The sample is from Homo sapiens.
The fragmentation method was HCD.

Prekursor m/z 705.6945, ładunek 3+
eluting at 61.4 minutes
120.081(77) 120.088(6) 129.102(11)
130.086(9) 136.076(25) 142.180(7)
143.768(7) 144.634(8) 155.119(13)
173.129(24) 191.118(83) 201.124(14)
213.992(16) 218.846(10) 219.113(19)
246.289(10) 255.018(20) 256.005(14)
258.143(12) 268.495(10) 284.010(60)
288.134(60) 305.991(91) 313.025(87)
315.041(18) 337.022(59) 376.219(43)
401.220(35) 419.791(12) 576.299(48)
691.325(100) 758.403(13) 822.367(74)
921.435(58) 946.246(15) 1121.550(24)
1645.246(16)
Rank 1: AFSLIEGYISIVMDAETQK
Confidence in the match: strong, 90%
Other contenders: nothing close
PTMs: none | Mass error: +0.5 ppm | Intensity explained: 59% | Protein match: Cytosolic arginine sensor for mTORC1 subunit 1 (CASTOR1, Q8WTX7) | Species: Homo sapiens | Order taken from the database: A1-F2, S3-I9, S10-I11, A15-E16, T17-K19
Peak annotations: 691.325 = y6, 191.118 = a2, 120.081 = imm. F, 822.367 = y7, 288.134 = b3-H2O, 921.435 = y8, 576.299 = y5, 376.219 = y3, 401.220 = b4-H2O, 136.076 = imm. Y, 173.129 = int. SL-CO, 1121.550 = y10, 219.113 = b2, 201.124 = int. SL, 258.143 = y2-NH3, 129.102 = y1-H2O, 130.086 = y1-NH3